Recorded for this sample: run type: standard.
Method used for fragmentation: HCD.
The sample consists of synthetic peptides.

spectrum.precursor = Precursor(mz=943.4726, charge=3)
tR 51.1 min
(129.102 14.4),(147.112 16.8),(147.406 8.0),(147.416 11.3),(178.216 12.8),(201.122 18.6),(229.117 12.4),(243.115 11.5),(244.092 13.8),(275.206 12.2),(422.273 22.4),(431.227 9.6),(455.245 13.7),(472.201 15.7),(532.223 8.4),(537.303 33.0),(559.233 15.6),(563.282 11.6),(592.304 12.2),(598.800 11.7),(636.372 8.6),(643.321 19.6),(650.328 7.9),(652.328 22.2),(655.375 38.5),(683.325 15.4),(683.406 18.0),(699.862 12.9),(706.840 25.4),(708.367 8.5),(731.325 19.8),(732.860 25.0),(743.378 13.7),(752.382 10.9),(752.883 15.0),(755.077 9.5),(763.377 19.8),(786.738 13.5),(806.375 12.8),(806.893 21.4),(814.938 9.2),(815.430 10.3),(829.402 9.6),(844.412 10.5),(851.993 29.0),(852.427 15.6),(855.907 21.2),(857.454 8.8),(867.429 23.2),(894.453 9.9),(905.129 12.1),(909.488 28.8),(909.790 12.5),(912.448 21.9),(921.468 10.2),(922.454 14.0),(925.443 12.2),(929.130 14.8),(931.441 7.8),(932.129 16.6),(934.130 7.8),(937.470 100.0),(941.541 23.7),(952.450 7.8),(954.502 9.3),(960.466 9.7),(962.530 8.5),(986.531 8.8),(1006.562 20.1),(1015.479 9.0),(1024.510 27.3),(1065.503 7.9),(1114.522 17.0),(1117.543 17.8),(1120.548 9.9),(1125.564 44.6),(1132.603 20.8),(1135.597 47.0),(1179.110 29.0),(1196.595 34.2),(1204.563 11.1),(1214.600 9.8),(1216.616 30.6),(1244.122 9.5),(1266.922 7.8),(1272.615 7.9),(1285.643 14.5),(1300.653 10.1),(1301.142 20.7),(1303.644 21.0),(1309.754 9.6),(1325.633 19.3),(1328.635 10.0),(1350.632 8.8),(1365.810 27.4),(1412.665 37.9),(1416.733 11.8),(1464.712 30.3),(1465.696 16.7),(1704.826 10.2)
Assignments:
147.112: y1 +K
275.206: y2 +K
422.273: y3 +F
537.303: y4 +D
636.372: y5 +V
909.488: y7 +C[+57.0215]L
455.245: y7^2
1024.510: y8 +D
1125.564: y9 +T
563.282: y9^2
1196.595: y10 +A
598.800: y10^2
1325.633: y11 +E
1412.665: y12 +S
706.840: y12^2
763.377: y13^2 +I
806.893: y14^2 +S
1135.597: y20^2
1179.110: y21^2 +S
1300.653: y23^2 +NE
867.429: y23^3
905.129: y24^3 +L
229.117: b2 +DL
472.201: b4 +NE
559.233: b5 +S
1117.543: b10
1216.616: b11 +V
1303.644: b12 +S
652.328: b12^2
1416.733: b13 +I
752.382: b14^2 +S
852.427: b16^2 +EA
960.466: b18^2 +TD
129.102: y1-H2O
1285.643: b12-H2O
643.321: b12-H2O^2
699.862: b13-H2O^2
743.378: b14-H2O^2
201.122: a2
937.470: parent-H2O^3
244.092: int NE
752.883: b14^2 13C
Assignment: DLNESPVKSFVSISEATDC[+57.0215]LVDFKK
Confidence in the match: very high
Modifications: carbamidomethylation on C19
Chemical formula: C124H198N30O43S
Monoisotopic mass: 2827.3950 Da
Explained intensity: 54%
Bonds covered: 18 of 24
Neutral mass: 2827.396 Da